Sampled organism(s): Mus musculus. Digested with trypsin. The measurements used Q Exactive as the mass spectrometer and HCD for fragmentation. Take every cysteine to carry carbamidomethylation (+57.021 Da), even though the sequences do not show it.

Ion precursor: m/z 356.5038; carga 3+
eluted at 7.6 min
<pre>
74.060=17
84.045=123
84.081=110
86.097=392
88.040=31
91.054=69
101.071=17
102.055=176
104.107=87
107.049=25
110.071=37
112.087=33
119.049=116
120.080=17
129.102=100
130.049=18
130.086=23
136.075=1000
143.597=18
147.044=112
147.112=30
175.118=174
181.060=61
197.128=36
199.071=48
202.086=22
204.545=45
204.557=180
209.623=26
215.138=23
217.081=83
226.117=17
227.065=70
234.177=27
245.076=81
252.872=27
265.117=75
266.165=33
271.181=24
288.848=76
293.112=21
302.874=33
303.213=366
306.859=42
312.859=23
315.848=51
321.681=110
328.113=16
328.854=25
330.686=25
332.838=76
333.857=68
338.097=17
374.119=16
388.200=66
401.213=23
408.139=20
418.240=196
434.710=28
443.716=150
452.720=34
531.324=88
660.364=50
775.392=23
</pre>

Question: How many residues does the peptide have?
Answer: The peptide has 8 residues.

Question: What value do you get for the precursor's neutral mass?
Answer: Mass (neutral) 1066.490 Da, computed as (m/z − 1.00728) × 3.

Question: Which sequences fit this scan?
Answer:
- YEDEIN[Deamidated]KR [99%]

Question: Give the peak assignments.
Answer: 84.045 Imm-E-H2O; 84.081 Imm-K-NH3; 86.097 Imm-L/I; 88.040 Imm-D; 102.055 Imm-E; 112.087 Imm-R-NH3; 136.075 Imm-Y; 143.597 y(2)-NH3 2+; 175.118 y(1); 209.623 y(3) 2+; 217.081 ED-CO internal; 227.065 ED-H2O internal; 245.076 ED internal; 265.117 a(2); 266.165 y(4) 2+; 293.112 b(2); 303.213 y(2); 321.681 y(5)-H2O 2+; 330.686 y(5) 2+; 374.119 EDE internal; 388.200 y(6) 2+; 401.213 y(3)-NH3; 408.139 b(3); 418.240 y(3); 443.716 y(7)-H2O 2+; 452.720 y(7) 2+; 531.324 y(4); 660.364 y(5); 775.392 y(6)

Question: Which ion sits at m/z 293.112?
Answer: m/z: 293.112 | Ion: b(2) | Description: the first 2 residues (YE), charge 1+

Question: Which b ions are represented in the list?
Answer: b2 and b3.

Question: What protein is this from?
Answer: Keratin, type II cytoskeletal 75 (Krt75, Q8BGZ7), residues 240 to 247; the same sequence is also encoded elsewhere (other genes: 14).